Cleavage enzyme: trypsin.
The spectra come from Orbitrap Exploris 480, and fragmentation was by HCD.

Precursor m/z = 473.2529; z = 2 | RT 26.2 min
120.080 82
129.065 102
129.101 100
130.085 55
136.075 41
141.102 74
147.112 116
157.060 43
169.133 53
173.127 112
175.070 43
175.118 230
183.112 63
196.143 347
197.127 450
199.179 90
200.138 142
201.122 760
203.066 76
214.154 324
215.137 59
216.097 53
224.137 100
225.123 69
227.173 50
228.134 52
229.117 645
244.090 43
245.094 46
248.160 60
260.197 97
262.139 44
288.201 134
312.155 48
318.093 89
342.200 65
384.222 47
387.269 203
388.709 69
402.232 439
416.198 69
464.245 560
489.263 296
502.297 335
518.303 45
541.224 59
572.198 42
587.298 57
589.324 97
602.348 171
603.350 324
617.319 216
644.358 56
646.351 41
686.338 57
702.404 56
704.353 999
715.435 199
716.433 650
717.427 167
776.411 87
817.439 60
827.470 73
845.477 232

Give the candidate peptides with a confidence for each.
QISDDVLR - 99%

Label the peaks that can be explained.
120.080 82 ?
129.065 102 ?
129.101 100 ?
130.085 55 ?
136.075 41 ?
141.102 74 ?
147.112 116 ?
157.060 43 ?
169.133 53 ?
173.127 112 ?
175.070 43 ?
175.118 230 y1
183.112 63 ?
196.143 347 ?
197.127 450 ?
199.179 90 ?
200.138 142 ?
201.122 760 ?
203.066 76 ?
214.154 324 a2
215.137 59 ?
216.097 53 ?
224.137 100 b2-H2O
225.123 69 b2-NH3
227.173 50 ?
228.134 52 ?
229.117 645 ?
244.090 43 ?
245.094 46 ?
248.160 60 ?
260.197 97 ?
262.139 44 ?
288.201 134 y2
312.155 48 b3-NH3
318.093 89 int(SDD)
342.200 65 ?
384.222 47 ?
387.269 203 y3
388.709 69 ?
402.232 439 ?
416.198 69 ?
464.245 560 p-H2O++
489.263 296 ?
502.297 335 y4
518.303 45 ?
541.224 59 b5-H2O
572.198 42 ?
587.298 57 ?
589.324 97 ?
602.348 171 ?
603.350 324 ?
617.319 216 y5
644.358 56 ?
646.351 41 ?
686.338 57 y6-H2O
702.404 56 ?
704.353 999 y6
715.435 199 ?
716.433 650 ?
717.427 167 ?
776.411 87 ?
817.439 60 y7
827.470 73 ?
845.477 232 ?

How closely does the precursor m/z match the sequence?
m/z (calc) = 473.2536; error = -1.5 ppm.

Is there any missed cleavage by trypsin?
Zero.